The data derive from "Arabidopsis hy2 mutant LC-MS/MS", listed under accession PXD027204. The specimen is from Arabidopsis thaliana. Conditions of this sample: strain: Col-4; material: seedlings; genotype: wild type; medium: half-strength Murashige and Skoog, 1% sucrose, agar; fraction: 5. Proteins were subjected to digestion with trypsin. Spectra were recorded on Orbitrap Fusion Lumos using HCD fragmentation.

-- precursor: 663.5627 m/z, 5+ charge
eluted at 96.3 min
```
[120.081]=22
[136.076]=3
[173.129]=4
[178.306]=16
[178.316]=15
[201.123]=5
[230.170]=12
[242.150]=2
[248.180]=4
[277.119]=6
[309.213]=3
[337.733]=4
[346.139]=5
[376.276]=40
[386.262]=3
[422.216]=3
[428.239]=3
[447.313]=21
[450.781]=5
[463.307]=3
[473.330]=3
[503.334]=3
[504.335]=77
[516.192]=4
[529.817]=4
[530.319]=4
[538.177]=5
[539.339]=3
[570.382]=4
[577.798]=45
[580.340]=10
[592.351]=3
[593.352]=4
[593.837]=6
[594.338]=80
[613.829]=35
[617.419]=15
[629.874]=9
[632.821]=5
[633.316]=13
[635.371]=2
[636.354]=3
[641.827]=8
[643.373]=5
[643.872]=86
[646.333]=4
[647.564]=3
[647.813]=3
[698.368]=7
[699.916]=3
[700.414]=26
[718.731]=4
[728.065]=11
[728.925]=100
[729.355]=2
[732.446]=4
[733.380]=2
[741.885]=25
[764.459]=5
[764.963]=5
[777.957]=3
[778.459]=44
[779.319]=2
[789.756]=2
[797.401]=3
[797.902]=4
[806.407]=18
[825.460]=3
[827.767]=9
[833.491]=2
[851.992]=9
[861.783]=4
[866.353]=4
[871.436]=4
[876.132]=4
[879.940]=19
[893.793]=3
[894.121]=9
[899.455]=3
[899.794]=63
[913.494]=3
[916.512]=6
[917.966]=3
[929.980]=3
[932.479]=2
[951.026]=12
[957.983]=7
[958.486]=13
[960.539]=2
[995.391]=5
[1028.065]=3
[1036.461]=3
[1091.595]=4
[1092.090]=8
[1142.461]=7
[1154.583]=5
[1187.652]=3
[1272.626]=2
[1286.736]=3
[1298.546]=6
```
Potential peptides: {"[+229.1629]-SK[+229.1629]PETGEVIGVFESLQPSDTDLGAK[+229.1629] plus a sodium ion in place of a proton (+21.982 Da), site not determined": 0.90}
Observed mass: 3312.777 Da
Peak assignments:
120.081: Imm-F
173.129: int. SL-CO
201.123: int. SL
230.170: tag ion
242.150: int. LQ
277.119: int. FE
309.213: y4 2+
337.733: b2 2+
376.276: y1
386.262: b3 2+
447.313: y2
450.781: b4 2+
504.335: y3
529.817: b6 2+
530.319: b6 2+ isotope
538.177: int. PSD[+21.9819]TD
577.798: y9 2+
594.338: b7 2+
617.419: y4
632.821: y10-H2O 2+
633.316: y10-NH3 2+
641.827: y10 2+
643.872: b8 2+
698.368: y11 2+
700.414: b9 2+
728.925: b10 2+
732.446: y5
741.885: y12 2+
778.459: b11 2+
797.401: y13-H2O 2+
797.902: y13-H2O 2+ isotope
806.407: y13 2+
833.491: y6
851.992: b12 2+
879.940: y14 2+
916.512: b13 2+
951.026: b14-H2O 2+
957.983: y16 2+
958.486: y16 2+ isotope
1154.583: y9
1286.736: b8